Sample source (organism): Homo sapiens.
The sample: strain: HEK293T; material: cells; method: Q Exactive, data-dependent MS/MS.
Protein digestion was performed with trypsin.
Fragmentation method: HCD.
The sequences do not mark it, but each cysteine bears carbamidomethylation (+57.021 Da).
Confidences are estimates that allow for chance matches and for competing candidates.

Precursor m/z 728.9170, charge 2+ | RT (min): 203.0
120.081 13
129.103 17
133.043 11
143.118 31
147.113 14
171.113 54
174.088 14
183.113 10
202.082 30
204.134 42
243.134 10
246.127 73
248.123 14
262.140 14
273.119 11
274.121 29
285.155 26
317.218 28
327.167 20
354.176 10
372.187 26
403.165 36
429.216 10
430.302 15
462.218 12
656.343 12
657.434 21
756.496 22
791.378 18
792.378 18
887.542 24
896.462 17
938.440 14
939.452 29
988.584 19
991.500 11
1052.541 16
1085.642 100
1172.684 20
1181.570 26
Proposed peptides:
1) VANSPTMVNLLLGK: 99%
PTMs: none; Theoretical neutral mass: 1455.8119 Da; Error: +5.2 ppm; Explained intensity: 58%; Species: Homo sapiens; Observed mass: 1455.819 Da
Annotated peaks:
- y10, 1085.642
- b2, 171.113
- y2, 204.134
- a2, 143.118
- internal NS, 202.082
- y3, 317.218
- b4, 372.187
- b3, 285.155
- y8, 887.542
- y7, 756.496
- y6, 657.434
- y11, 1172.684
- y9, 988.584
- y1-18, 129.103
- y4, 430.302
- y1, 147.113
- internal NS-28, 174.088
- internal PTMVNL, 656.343
- internal ANS, 273.119
- internal PTMV, 429.216
- b4-18, 354.176